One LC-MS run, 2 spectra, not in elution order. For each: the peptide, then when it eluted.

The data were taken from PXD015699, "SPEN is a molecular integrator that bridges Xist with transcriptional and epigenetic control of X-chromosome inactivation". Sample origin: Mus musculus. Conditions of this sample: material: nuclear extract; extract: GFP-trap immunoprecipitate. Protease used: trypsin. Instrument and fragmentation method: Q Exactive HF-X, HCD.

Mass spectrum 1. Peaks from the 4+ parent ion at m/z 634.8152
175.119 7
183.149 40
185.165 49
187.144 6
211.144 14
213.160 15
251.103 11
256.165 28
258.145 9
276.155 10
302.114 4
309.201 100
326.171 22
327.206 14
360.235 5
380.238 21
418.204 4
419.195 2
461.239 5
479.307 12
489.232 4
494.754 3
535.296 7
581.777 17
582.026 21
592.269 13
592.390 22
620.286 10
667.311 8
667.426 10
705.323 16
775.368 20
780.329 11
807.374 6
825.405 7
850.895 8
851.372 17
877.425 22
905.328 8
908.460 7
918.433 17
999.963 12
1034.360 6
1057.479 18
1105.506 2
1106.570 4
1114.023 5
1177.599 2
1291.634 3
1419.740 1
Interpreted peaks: y2 (276.16); y5 (620.29); y8 (877.43); y10 (1106.57); y11 (1177.60); y12 (1291.63); y13 (1419.74); y15++ (825.41); y17++ (918.43); y18++ (999.96); y19++ (1057.48); y19+++ (705.32); y20++ (1114.02); y21+++ (775.37); y21++++ (581.78); b2 (213.16); y2-H2O (258.15); y9-NH3++ (494.75); y20-NH3++ (1105.51); a2 (185.17); int PLD (326.17); int PLDY (489.23); y21++++ isotope (582.03)
Ranking: {"LVPLDYGEDDKNATKGTVNTEEK": "secure, 99%"}
tR = 42.9 min

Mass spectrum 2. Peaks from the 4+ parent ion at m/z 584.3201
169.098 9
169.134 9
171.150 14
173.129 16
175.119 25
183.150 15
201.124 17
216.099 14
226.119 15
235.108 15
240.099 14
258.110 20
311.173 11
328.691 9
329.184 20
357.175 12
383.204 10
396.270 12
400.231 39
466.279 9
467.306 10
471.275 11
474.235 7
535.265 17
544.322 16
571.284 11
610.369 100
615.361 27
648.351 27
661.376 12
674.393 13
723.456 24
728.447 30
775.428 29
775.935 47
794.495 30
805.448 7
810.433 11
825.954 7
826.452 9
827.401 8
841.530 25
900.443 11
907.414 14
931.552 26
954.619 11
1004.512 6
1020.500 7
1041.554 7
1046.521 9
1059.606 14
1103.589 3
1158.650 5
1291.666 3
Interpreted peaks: y1 (175.12); y3 (400.23); y5 (610.37); y6 (723.46); y7 (794.50); y8 (931.55); y8++ (466.28); y9 (1059.61); y11++ (661.38); y13++ (775.43); y14++ (825.95); b5 (571.28); b8 (900.44); y3-NH3 (383.20); int NLT-H2O (311.17); int NLT (329.18); y13++ isotope (775.94); y14++ isotope (826.45)
Ranking: {"VNKDNLTDLYVQHAIPLPQR": "secure, 99%"}
Likely interfering peptide: RYNVLGAETVLTQMR [z=3] - y4 (535.27); y5 (648.35); b9 (1004.51); b10 (1103.59)
tR = 61.4 min